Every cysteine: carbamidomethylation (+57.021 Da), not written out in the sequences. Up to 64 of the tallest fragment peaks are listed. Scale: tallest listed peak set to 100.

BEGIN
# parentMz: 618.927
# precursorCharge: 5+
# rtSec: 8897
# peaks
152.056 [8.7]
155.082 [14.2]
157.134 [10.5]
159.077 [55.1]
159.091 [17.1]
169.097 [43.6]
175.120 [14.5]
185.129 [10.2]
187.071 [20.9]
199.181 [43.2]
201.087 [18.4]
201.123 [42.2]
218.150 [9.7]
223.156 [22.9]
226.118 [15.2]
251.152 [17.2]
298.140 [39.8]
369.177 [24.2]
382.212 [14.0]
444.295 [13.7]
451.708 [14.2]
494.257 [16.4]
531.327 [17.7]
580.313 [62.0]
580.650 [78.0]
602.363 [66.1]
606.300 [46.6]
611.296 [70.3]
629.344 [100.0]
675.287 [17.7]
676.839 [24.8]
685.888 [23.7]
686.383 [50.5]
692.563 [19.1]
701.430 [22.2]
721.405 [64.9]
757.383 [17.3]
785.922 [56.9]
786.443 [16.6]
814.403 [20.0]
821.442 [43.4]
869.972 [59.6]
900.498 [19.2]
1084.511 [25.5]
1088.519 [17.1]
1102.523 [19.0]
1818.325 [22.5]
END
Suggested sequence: DGDHIHLNLSHLPAEALAERLPGISESAK - 0.90
Mods: none; Formula: C134H216N40O44; Calculated mass: 3089.5894 Da; Bond coverage: 10 of 28; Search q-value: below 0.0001; Measured neutral mass: 3089.599 Da; Residues whose order the peaks leave open: D1-H6, L7-N8, L9-S10, H11-L12, A18-S27, A28-K29
Peak identities:
  155.082 int. PG
  157.134 int. AL-28
  159.077 int. SA
  169.097 int. PA
  185.129 int. AL
  201.087 int. AE
  201.123 y2-17
  218.150 y2
  223.156 int. HI-28
  251.152 int. HI
  298.140 int. PAE
  369.177 int. PAEA
  451.708 b8^2
  580.313 y17^3
  580.650 y17^3 isotope
  611.296 b11-18^2
  629.344 y12^2
  675.287 b6
  676.839 b12^2
  685.888 y13^2
  721.405 y14^2
  785.922 y15^2
  821.442 y16^2
  869.972 y17^2
  1084.511 b10-18
  1102.523 b10

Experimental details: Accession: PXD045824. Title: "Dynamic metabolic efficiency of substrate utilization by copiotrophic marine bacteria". Species listed for the study: Alteromonas macleodii and Ruegeria pomeroyi DSS-3. Sample details: strain: DSS-3; material: cells; medium: glucose + acetate. Protease: trypsin. The spectra were recorded on Orbitrap Fusion.